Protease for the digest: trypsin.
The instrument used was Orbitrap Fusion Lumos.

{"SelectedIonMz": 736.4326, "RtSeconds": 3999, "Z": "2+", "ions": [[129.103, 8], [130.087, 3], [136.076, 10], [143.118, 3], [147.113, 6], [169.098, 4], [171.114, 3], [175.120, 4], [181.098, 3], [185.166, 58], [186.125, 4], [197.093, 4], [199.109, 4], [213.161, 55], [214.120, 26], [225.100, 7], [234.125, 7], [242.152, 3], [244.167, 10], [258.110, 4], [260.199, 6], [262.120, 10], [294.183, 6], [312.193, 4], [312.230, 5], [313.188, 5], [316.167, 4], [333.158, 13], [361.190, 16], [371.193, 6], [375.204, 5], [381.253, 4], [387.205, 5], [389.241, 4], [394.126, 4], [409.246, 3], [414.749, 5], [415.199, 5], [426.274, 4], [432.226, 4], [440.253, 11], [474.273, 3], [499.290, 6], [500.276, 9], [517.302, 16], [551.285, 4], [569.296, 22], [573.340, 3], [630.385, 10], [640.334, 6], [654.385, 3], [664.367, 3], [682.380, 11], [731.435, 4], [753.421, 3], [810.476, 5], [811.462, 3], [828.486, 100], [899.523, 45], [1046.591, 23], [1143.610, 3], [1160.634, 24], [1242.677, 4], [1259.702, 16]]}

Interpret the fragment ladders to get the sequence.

The precursor sits at m/z 736.4326 with charge 2+, so the neutral mass is 1470.851 Da.

y series, read from the C-terminus, starting from water plus a proton (19.018):
y1 147.113: +128.095 = K
y2 260.199: +113.086 = L/I
y3 389.241: +129.042 = E
y4 517.302: +128.061 = Q
y5 630.385: +113.083 = L/I
y6 731.435: +101.050 = T
y7 828.486: +97.051 = P
y8 899.523: +71.037 = A
y9 1046.591: +147.068 = F
y10 1160.634: +114.043 = N
y11 1259.702: +99.068 = V
The last y ion falls 212.16 short of MH+, which corresponds to a gap that may be L/I + V (this step gives no order)

b ions in order from the N-terminus, measured from a proton (1.007):
b2 213.161: +212.154 = a gap that may be L/I + V (this step gives no order)
b3 312.230: +99.069 = V
b4 426.274: +114.044 = N
b5 573.340: +147.066 = F

That gives <gap 212.154>VNFAPTLQELK; these steps do not settle the rest. Leu and Ile weigh the same, so both are written L.

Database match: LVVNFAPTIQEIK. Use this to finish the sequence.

LV weighs 212.152, for the gap of 212.154.
Peptide mass: 1470.845 Da (calculated).

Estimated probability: 99%
Fragment annotation:
- 129.103: y(1)-H2O+
- 130.087: y(1)-NH3+
- 147.113: y(1)+
- 169.098: internal-AP
- 171.114: internal-PT-CO
- 181.098: internal-PT-H2O
- 185.166: a(2)+
- 186.125: internal-VN-CO
- 199.109: internal-PT
- 213.161: b(2)+
- 214.120: internal-VN
- 234.125: internal-NF-CO
- 242.152: internal-IQ
- 258.110: internal-QE
- 260.199: y(2)+
- 262.120: internal-NF
- 294.183: internal-PTI-H2O
- 312.193: internal-PTI
- 312.230: b(3)+
- 313.188: internal-VVN
- 316.167: internal-FAP
- 333.158: internal-NFA
- 361.190: internal-VNF
- 371.193: internal-IQE
- 389.241: y(3)+
- 409.246: b(4)-NH3+
- 414.749: y(7)++
- 426.274: b(4)+
- 432.226: internal-VNFA
- 440.253: internal-PTIQ
- 499.290: y(4)-H2O+
- 500.276: y(4)-NH3+
- 517.302: y(4)+
- 569.296: internal-PTIQE
- 573.340: b(5)+
- 630.385: y(5)+
- 682.380: internal-PTIQEI
- 731.435: y(6)+
- 810.476: y(7)-H2O+
- 811.462: y(7)-NH3+
- 828.486: y(7)+
- 899.523: y(8)+
- 1046.591: y(9)+
- 1143.610: y(10)-NH3+
- 1160.634: y(10)+
- 1242.677: y(11)-NH3+
- 1259.702: y(11)+